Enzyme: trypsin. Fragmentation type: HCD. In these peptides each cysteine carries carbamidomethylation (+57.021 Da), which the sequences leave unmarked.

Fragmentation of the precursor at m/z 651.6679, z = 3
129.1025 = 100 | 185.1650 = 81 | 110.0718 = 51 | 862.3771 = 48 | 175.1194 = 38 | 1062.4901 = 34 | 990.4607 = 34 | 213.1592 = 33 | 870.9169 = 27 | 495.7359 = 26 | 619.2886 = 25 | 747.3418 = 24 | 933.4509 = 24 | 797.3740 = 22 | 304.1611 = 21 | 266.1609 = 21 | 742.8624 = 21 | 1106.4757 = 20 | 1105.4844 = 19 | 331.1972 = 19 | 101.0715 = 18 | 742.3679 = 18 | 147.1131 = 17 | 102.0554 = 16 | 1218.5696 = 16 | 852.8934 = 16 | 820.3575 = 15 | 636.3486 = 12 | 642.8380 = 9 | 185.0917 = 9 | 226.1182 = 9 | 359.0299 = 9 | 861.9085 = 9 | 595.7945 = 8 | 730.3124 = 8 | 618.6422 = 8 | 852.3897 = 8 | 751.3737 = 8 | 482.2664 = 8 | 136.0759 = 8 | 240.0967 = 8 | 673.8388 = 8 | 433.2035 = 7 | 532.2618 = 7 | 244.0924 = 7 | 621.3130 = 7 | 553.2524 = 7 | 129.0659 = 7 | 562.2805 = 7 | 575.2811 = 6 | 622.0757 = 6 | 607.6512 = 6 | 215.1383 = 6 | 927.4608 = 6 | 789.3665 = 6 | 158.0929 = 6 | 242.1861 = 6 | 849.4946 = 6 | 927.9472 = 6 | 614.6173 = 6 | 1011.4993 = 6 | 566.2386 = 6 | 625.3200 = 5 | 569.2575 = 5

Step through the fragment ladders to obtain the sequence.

The precursor appears at m/z 651.6679 with charge 3+; its neutral mass is 1951.982 Da.

The y series is read from the C-terminus and starts from water plus a proton (19.018):
y1 175.1194: +156.1016 = R
y2 304.1611: +129.0417 = E
y3 433.2035: +129.0424 = E
y4 619.2886: +186.0851 = W
y5 747.3418: +128.0532 = Q
y6 862.3771: +115.0353 = D
y7 990.4607: +128.0836 = K
y8 1105.4844: +115.0237 = tentatively D
y9 1218.5696: +113.0852 = L/I
Spacing between the final y ion and MH+: 734.42 = a stretch of undetermined residues

What the steps support is <734.42>L<115.0237>KDQWEER; they leave the rest open. L stands for leucine or isoleucine, which have the same mass.

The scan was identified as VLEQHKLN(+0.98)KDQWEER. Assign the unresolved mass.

734.42: VLEQHK, 734.408 by calculation
115.0237: N(+0.98), 115.027 by calculation
Peptide mass: 1951.975 Da (calculated).

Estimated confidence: high
Peak annotations: 101.0715 imm Q, 102.0554 imm E, 110.0718 imm H, 158.0929 y1-NH3+, 175.1194 y1+, 185.1650 a2+, 213.1592 b2+, 242.1861 internal KL, 244.0924 internal DQ, 266.1609 internal HK, 304.1611 y2+, 433.2035 y3+, 482.2664 b8++, 495.7359 y7++, 553.2524 y8++, 618.6422 y14+++, 619.2886 y4+, 673.8388 y10++, 730.3124 y5-NH3+, 742.3679 y11++, 747.3418 y5+, 861.9085 y13-H2O++, 862.3771 y6+, 870.9169 y13++, 927.4608 y14++, 990.4607 y7+, 1105.4844 y8+, 1218.5696 y9+